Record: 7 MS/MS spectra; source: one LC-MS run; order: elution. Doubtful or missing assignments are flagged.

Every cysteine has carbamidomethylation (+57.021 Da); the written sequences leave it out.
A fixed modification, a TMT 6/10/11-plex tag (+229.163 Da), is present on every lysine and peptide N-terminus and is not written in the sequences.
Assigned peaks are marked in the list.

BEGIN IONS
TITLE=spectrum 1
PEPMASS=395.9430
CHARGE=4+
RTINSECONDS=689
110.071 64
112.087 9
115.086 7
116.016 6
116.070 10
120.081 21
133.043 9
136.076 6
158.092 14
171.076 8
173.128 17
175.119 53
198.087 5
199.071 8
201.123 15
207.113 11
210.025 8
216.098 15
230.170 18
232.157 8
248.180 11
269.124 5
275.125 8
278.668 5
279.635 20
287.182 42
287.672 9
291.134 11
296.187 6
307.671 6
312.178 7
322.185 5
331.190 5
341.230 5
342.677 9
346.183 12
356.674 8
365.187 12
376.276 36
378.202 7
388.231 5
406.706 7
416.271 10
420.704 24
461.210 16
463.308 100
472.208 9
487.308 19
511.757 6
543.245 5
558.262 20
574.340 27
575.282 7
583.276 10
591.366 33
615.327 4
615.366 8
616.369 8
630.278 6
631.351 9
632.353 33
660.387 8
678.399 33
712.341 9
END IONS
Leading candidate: no confident match

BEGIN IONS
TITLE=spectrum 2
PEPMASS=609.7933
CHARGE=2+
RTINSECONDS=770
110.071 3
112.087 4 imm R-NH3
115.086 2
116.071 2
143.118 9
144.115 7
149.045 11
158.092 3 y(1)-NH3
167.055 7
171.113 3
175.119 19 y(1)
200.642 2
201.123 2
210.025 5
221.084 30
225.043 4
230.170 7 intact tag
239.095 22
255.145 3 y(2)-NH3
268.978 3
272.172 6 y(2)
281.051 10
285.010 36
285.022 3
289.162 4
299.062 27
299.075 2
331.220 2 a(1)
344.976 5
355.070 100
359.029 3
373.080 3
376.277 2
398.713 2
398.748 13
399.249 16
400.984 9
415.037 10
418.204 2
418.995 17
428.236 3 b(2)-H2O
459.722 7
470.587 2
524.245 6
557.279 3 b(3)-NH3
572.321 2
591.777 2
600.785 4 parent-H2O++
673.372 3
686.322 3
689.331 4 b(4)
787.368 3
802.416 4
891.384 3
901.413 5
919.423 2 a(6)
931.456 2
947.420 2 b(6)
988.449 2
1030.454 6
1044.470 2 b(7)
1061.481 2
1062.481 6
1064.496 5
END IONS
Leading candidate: ESQDEEPR
Confidence: 40%

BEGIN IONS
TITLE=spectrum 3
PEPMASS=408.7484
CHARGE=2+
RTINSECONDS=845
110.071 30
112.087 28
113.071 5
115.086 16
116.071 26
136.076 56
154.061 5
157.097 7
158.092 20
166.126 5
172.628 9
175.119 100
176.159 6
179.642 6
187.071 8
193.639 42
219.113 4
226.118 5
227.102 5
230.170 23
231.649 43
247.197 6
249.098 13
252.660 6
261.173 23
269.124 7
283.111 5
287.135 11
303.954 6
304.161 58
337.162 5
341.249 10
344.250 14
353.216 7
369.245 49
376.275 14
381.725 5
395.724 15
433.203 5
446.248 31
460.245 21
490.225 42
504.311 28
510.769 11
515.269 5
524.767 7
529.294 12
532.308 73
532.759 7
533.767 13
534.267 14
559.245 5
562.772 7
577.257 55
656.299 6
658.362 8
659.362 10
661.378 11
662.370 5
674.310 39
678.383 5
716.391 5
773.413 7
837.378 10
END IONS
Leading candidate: unknown
Several fragments fit a peptide of similar m/z: RYPSGEER (3+), giving 175.119 y(1) | 304.161 y(2) | 433.203 y(3) | 490.225 y(4) | 577.257 y(5) | 674.310 y(6) | 837.378 y(7)

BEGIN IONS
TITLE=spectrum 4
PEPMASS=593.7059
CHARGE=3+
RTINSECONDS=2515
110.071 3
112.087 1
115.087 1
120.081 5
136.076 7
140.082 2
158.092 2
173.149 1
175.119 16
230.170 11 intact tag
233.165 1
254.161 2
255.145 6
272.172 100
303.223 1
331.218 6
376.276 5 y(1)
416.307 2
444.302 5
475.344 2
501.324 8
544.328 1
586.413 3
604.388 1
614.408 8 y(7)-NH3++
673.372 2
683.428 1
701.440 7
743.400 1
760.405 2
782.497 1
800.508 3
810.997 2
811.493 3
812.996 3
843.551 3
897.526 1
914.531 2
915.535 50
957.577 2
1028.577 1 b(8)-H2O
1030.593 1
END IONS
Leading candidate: SMSTPVTLKK
Confidence: 35%

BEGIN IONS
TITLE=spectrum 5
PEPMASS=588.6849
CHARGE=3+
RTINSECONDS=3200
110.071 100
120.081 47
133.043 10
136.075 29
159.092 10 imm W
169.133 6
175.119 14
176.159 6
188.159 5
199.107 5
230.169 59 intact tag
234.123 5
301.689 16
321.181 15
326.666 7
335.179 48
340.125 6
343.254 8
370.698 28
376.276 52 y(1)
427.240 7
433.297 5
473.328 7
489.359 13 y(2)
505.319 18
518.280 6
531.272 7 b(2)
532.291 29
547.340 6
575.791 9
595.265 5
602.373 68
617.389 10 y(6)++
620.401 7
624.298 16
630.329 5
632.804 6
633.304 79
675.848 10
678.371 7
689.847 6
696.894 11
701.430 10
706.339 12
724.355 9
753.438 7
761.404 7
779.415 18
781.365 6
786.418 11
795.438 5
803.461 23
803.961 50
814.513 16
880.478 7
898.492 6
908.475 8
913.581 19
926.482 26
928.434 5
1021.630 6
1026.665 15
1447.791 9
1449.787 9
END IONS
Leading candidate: WDSWNKLK
Confidence: 35%

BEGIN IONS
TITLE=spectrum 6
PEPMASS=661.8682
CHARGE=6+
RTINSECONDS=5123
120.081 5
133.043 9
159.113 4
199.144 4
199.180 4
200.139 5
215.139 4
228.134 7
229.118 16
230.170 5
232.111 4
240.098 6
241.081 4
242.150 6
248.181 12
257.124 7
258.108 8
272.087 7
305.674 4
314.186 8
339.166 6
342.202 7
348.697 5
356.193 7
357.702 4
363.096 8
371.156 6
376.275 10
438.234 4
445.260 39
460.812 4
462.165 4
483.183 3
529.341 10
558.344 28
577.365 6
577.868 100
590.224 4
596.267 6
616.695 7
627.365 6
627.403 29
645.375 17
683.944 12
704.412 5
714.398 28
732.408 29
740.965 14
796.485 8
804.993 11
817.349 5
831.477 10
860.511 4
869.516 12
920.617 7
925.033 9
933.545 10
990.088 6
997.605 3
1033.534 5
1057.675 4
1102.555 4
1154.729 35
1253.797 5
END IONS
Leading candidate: no reliable match

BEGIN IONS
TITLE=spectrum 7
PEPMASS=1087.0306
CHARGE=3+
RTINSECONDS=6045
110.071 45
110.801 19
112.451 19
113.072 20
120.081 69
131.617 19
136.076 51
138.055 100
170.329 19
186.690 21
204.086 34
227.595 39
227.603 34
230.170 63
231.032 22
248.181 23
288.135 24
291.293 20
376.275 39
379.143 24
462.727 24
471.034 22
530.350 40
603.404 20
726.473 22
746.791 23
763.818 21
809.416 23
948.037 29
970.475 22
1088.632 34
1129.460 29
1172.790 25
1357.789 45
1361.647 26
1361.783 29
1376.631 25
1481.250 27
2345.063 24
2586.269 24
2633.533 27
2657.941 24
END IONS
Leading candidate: no confident match

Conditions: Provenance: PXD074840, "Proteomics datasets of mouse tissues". The sample was sourced from Mus musculus. Sample conditions: strain: C57BL/6N; sex: male and female mixed in TMT set. Protease: trypsin. Note that the data were acquired on Orbitrap Exploris 240 with HCD fragmentation.